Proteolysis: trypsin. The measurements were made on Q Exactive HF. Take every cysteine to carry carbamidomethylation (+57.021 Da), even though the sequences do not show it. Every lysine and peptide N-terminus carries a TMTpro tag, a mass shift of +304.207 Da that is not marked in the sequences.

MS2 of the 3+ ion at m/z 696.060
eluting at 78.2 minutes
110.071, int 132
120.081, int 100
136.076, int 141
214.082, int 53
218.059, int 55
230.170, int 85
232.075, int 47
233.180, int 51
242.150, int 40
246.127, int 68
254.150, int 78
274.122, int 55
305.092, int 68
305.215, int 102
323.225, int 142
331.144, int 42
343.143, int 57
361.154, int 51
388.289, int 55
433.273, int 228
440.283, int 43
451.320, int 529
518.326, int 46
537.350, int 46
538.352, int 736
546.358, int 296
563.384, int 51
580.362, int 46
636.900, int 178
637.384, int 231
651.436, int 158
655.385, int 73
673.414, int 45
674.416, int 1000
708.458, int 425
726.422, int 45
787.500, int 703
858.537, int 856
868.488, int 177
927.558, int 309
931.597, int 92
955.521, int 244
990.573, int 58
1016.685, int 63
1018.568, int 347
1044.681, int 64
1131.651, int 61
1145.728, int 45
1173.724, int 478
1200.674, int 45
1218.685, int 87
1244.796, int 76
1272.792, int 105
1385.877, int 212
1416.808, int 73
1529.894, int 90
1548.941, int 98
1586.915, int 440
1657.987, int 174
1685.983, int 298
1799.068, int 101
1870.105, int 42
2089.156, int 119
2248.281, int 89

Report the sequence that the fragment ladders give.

The precursor appears at m/z 696.060 with charge 3+; its neutral mass is 2085.158 Da.

With water plus a proton (19.018) as the starting point, the y ladder from the C-terminus reads:
y1 451.320: +432.302 = K(+304.21)
y2 538.352: +87.032 = S
y3 651.436: +113.084 = L/I
y4 708.458: +57.022 = G
y5 868.488: +160.030 = C(+57.02)
y6 955.521: +87.033 = S
From the last y ion to the intact peptide (MH+): 1130.64 = residues left unassigned

The b-ion series, read from the N-terminus, with a start of 1.007 (one proton):
b1 433.273: +432.266 = Q with the terminal +304.21
b2 546.358: +113.085 = L/I
b3 674.416: +128.058 = Q
b4 787.500: +113.084 = L/I
b5 858.537: +71.037 = A
b6 1018.568: +160.031 = C(+57.02)
b7 1131.651: +113.083 = L/I
b8 1218.685: +87.034 = S

For the matched peptide, QIQLACLSCGLSK, the calculated mass is 2085.157 Da. These steps cannot tell L from I.

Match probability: 99%
Peak assignments:
  451.320 y1
  538.352 y2
  651.436 y3
  708.458 y4
  868.488 y5
  955.521 y6
  433.273 b1
  546.358 b2
  674.416 b3
  787.500 b4
  858.537 b5
  1018.568 b6
  1131.651 b7
  1218.685 b8
  1200.674 b8-H2O
  990.573 a6
  218.059 int CG
  232.075 int AC
  242.150 int IQ
  246.127 int CL-CO
  274.122 int CL
  305.092 int SCG
  331.144 int CGL
  343.143 int CLS-H2O
  361.154 int CLS
  305.215 whole tag